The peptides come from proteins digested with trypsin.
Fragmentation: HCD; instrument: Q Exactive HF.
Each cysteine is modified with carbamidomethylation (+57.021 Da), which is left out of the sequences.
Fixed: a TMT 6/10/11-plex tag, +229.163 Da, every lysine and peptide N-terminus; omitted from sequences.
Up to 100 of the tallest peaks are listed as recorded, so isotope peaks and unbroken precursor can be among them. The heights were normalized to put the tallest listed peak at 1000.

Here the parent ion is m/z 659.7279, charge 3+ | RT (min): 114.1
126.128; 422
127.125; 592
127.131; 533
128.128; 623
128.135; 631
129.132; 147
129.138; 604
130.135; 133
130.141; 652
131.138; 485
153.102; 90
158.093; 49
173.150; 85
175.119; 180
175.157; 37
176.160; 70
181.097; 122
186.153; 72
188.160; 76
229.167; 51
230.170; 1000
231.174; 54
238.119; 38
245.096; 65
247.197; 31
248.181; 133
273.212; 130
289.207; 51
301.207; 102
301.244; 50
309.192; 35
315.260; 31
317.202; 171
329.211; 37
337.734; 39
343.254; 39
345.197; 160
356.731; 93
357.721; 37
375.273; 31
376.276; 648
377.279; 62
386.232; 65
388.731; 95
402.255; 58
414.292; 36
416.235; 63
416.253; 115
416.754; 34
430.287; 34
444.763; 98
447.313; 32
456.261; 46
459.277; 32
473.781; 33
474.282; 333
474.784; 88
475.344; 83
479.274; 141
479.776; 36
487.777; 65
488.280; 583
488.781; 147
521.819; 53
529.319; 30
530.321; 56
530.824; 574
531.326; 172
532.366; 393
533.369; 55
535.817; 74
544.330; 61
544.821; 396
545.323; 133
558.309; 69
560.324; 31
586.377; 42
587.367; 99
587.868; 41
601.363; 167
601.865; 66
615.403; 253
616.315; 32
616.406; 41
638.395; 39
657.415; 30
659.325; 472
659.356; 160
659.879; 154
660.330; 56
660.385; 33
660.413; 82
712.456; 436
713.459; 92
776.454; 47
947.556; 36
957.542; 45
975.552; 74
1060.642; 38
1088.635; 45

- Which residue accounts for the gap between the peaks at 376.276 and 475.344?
  Subtraction gives 99.068, which matches the residue mass of valine (V) (99.068).

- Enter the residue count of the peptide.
  12 residues.

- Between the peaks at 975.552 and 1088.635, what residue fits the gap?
  For a gap of 113.083, the match is leucine or isoleucine (L/I), with residue mass 113.084.

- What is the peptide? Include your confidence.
  DKEGSLLPM[+15.9949]GVK
Match probability: 99%
Competing matches: none in contention

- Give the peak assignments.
  126.128 [reporter] | 127.125 [reporter] | 127.131 [reporter] | 128.128 [reporter] | 128.135 [reporter] | 129.132 [reporter] | 129.138 [reporter] | 130.135 [reporter] | 130.141 [reporter] | 131.138 [reporter] | 230.170 [whole tag] | 231.174 [whole tag 13C] | 317.202 [a1] | 345.197 [b1] | 356.731 [y5-CH4SO++] | 376.276 [y1] | 377.279 [y1 13C] | 388.731 [y5++] | 416.253 [b3++] | 416.754 [b3++ 13C] | 444.763 [b4++] | 475.344 [y2] | 479.274 [b5-H2O++] | 479.776 [b5-H2O++ 13C] | 488.280 [b5++] | 488.781 [b5++ 13C] | 532.366 [y3] | 533.369 [y3 13C] | 535.817 [b6-H2O++] | 544.330 [internal KEG] | 544.821 [b6++] | 545.323 [b6++ 13C] | 601.363 [b7++] | 601.865 [b7++ 13C] | 615.403 [y4-CH4SO] | 616.406 [y4-CH4SO 13C] | 638.395 [prec-CH4SO+++] | 712.456 [y5-CH4SO] | 713.459 [y5-CH4SO 13C] | 776.454 [y5] | 947.556 [a5] | 957.542 [b5-H2O] | 975.552 [b5] | 1060.642 [a6] | 1088.635 [b6]

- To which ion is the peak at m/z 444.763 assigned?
  m/z 444.763 represents b4++, namely the first 4 residues (DKEG), charge 2+.

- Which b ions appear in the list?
  b1, b3, b4, b5, b6 and b7.

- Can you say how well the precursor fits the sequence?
  The m/z should be 659.7268 in theory, so the error is +1.7 ppm.